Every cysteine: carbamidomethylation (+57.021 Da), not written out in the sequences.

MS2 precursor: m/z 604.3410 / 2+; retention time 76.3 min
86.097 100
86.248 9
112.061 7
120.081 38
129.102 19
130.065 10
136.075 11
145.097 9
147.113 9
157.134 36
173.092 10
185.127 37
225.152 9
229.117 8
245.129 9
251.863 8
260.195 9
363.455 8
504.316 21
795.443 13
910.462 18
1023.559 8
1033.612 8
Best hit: IAIDSGFPFIK
Reliability: secure, 99%
Mods: none
Molecular formula: C59H90N12O15
Monoisotopic mass: 1206.6649 Da
Cleavages seen: 6 of 10
Protein: Vesicular-fusion protein SEC18 (ASPBRDRAFT_51665, A0A1L9UWL6)
Species: Aspergillus brasiliensis
Precursor neutral mass: 1206.667 Da
Order not shown by the fragments: I1-A2, S5-F7, P8-F9
Assignments: {"147.113": "y1", "260.195": "y2", "504.316": "y4", "795.443": "y7", "910.462": "y8", "1023.559": "y9", "185.127": "b2", "129.102": "y1-H2O", "157.134": "a2", "229.117": "internal ID", "245.129": "internal FP", "86.097": "Imm-L/I", "120.081": "Imm-F"}

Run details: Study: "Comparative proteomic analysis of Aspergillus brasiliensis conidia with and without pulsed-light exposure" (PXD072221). The sample under study is from Aspergillus brasiliensis CBS 101740. Recorded for this sample: strain: CBS 101740; material: conidia; treatment: untreated control; dose: 0 J/cm2. Cleavage enzyme: trypsin. The mass spectrometer used for acquisition was Q Exactive HF.